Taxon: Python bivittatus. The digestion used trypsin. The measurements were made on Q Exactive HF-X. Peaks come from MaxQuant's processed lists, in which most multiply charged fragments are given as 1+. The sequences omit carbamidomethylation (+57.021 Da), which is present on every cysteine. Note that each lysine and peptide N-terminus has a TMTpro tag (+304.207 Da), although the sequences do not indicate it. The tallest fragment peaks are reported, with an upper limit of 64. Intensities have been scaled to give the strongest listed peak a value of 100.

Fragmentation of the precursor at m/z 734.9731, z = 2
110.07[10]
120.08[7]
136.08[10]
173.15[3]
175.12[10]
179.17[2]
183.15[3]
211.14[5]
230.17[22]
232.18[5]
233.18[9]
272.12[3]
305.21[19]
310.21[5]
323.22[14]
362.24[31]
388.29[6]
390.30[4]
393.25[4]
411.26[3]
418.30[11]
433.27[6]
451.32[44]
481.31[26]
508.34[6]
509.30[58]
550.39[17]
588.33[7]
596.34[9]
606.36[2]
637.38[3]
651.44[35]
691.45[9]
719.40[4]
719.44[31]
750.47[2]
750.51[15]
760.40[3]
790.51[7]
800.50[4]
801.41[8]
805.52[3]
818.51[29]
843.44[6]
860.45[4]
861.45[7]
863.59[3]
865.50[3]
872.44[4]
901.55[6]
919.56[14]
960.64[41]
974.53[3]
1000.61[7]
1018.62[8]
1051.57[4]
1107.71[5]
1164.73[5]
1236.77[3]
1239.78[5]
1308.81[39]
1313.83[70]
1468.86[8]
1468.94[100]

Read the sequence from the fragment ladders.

The uncharged mass of the precursor at m/z 734.9731 (2+) is 1467.932 Da.

Here is the y series, read from the C-terminus and starting from water plus a proton (19.018):
y1 451.32: +432.30 = K(+304.21)
y2 550.39: +99.07 = V
y3 651.44: +101.05 = T
y4 750.51: +99.07 = V
y5 863.59: +113.08 = L/I
y6 960.64: +97.05 = P
y7 1107.71: +147.07 = F
Whole peptide (MH+) minus the last y ion: 361.23 = G with the terminal +304.21

b ladder from the N-terminus, baseline proton = 1.007:
b1 362.24: +361.23 = G with the terminal +304.21
b2 509.30: +147.06 = F
b3 606.36: +97.06 = P
b4 719.44: +113.08 = L/I
b5 818.51: +99.07 = V
b6 919.56: +101.05 = T
b7 1018.62: +99.06 = V
Taking water and the last b ion from MH+ leaves 432.31 = K(+304.21)

Match = GFPLVTVK, mass (calc.) = 1467.931 Da. The masses do not tell L from I, so that choice is not read from the ladders.

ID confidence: 99%
Peaks accounted for: F immonium = 120.08, internal PL-CO = 183.15, internal PL = 211.14, tag ion = 305.21, internal PLV = 310.21, b1+ = 362.24, internal PLVT = 411.26, y1+ = 451.32, a2+ = 481.31, b2+ = 509.30, y2+ = 550.39, b3+ = 606.36, y3+ = 651.44, a4+ = 691.45, b4+ = 719.44, y4+ = 750.51, a5+ = 790.51, b5-H2O+ = 800.50, b5+ = 818.51, y5+ = 863.59, b6-H2O+ = 901.55, b6+ = 919.56, y6+ = 960.64, b7-H2O+ = 1000.61, b7+ = 1018.62, y7+ = 1107.71, parent+ = 1468.94